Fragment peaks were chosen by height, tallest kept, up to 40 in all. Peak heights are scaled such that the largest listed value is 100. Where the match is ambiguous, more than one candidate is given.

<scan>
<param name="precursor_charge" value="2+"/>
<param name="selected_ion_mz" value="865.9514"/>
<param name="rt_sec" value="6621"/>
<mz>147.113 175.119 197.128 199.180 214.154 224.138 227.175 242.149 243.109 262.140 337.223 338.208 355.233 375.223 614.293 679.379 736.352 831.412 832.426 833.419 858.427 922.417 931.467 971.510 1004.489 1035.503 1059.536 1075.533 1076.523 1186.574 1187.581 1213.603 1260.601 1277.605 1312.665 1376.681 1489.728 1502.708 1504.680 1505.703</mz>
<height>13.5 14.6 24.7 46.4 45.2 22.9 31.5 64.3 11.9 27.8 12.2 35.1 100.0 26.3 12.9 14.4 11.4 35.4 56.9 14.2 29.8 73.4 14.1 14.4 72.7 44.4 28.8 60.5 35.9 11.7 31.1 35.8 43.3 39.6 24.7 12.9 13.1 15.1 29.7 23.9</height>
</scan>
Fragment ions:
y1	147.113
y2	262.140
y3	375.223
y6	736.352
y8	922.417
y9	1035.503
y11	1277.605
y12	1376.681
b2	242.149
b3	355.233
y11-CH4SO	1213.603
y12-CH4SO	1312.665
b2-H2O	224.138
b3-H2O	337.223
b3-NH3	338.208
b6-NH3	679.379
a2	214.154
int LL-CO	199.180
int LL	227.175
int NQ	243.109
Hits:
* QLLVNQLGEDM[+15.9949]VLDK (almost certain)
PTMs: oxidation on M11
Formula: C74H127N19O26S
Calculated monoisotopic mass: 1729.8920 Da
Intensity explained: 54%
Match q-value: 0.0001
Taxon: Bdellovibrio bacteriovorus
Precursor neutral mass: 1729.888 Da
Residues whose order the peaks leave open: Q1-L2, N5-Q6, G8-E9, D10-V12

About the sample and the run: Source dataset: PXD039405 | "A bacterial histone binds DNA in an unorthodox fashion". Conditions of this sample: organism: Bdellovibrio bacteriovorus; material: cells; extract: whole cell extract; method: Q Exactive, HCD, 120 min gradient. The enzyme used for digestion was trypsin. These are HCD spectra.